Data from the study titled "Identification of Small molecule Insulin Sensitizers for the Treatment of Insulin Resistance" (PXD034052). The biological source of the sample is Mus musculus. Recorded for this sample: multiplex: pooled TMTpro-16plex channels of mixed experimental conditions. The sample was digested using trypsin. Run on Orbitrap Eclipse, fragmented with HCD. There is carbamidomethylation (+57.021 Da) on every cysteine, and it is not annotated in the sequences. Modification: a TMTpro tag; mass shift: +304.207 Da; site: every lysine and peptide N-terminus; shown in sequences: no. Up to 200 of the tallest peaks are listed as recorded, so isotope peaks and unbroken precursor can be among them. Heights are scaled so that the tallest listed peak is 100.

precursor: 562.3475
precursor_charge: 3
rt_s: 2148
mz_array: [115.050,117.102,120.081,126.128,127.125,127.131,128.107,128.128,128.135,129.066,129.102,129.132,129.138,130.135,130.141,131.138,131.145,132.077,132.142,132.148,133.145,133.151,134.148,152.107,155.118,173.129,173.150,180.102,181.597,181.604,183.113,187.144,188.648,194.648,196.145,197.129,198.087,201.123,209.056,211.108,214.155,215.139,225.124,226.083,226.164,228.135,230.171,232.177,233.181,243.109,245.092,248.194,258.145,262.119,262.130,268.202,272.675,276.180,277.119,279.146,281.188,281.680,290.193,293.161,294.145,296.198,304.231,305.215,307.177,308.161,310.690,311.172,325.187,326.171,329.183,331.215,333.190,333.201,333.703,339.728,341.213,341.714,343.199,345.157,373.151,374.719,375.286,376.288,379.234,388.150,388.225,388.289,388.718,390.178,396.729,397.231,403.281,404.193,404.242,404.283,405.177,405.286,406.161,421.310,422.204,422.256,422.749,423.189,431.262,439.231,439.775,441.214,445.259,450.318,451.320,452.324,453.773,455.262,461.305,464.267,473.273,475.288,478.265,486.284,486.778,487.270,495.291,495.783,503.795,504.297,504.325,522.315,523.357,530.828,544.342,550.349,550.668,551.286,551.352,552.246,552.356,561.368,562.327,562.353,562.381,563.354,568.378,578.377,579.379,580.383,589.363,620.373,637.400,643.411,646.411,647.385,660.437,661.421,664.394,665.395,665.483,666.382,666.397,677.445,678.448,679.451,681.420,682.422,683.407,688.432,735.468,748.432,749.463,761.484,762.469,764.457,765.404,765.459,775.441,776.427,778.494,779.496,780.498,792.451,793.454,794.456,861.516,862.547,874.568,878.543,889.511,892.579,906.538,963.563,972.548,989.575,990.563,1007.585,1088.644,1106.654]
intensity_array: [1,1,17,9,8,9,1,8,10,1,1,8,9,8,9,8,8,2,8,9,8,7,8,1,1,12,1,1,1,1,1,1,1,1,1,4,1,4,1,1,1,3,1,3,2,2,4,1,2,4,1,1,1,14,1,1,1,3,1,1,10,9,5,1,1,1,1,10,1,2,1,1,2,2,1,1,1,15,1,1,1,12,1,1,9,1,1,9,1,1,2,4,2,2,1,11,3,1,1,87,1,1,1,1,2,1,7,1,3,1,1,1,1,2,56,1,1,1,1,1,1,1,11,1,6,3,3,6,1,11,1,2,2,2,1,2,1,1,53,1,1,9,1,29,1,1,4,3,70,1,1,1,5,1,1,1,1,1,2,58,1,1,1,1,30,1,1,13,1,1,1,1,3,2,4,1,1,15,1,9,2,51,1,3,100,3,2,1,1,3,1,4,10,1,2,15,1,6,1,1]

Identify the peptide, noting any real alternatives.
VFNQITVQK (confidence 0.99)

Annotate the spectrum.
imm. F = 120.081, reporter ion = 126.128, reporter ion = 127.125, reporter ion = 127.131, reporter ion = 128.128, reporter ion = 128.135, reporter ion = 129.132, reporter ion = 129.138, reporter ion = 130.135, reporter ion = 130.141, reporter ion = 131.138, reporter ion = 131.145, reporter ion = 132.142, reporter ion = 132.148, reporter ion = 133.145, reporter ion = 133.151, reporter ion = 134.148, int(TV-CO) = 173.129, int(TV-H2O) = 183.113, int(IT-CO) = 187.144, int(IT-H2O) = 197.129, int(TV) = 201.123, int(IT) = 215.139, y1 2+ = 226.164, int(VQ) = 228.135, int(NQ) = 243.109, int(FN) = 262.119, y2-NH3 2+ = 281.680, y2 2+ = 290.193, cleaved tag = 305.215, int(TVQ-H2O) = 311.172, int(QIT-H2O) = 325.187, int(TVQ) = 329.183, y3-NH3 2+ = 331.215, y3 2+ = 339.728, int(QIT) = 343.199, a1 = 376.288, int(FNQ) = 390.178, b1 = 404.283, b1 M+1 = 405.286, y1 = 451.320, y1 M+1 = 452.324, a2 = 523.357, b2 = 551.352, b2 M+1 = 552.356, y2-H2O = 561.368, y2 = 579.379, y2 M+1 = 580.383, a3 = 637.400, b3-H2O = 647.385, y3-H2O = 660.437, y3-NH3 = 661.421, b3 = 665.395, b3 M+1 = 666.397, y3 = 678.448, y3 M+1 = 679.451, y4-H2O = 761.484, y4-NH3 = 762.469, a4 = 765.459, b4-H2O = 775.441, b4-NH3 = 776.427, y4 = 779.496, y4 M+1 = 780.498, b4 = 793.454, b4 M+1 = 794.456, y5-H2O = 874.568, a5 = 878.543, b5-NH3 = 889.511, y5 = 892.579, b5 = 906.538, b6-H2O = 989.575, b6-NH3 = 990.563, b6 = 1007.585, b7-H2O = 1088.644, b7 = 1106.654

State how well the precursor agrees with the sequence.
Computed m/z 562.3462, giving +2.2 ppm error.

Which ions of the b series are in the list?
b1, b2, b3, b4, b5, b6 and b7.

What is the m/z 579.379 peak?
m/z 579.379 is identified as y2, representing the last 2 residues (QK), charge 1+.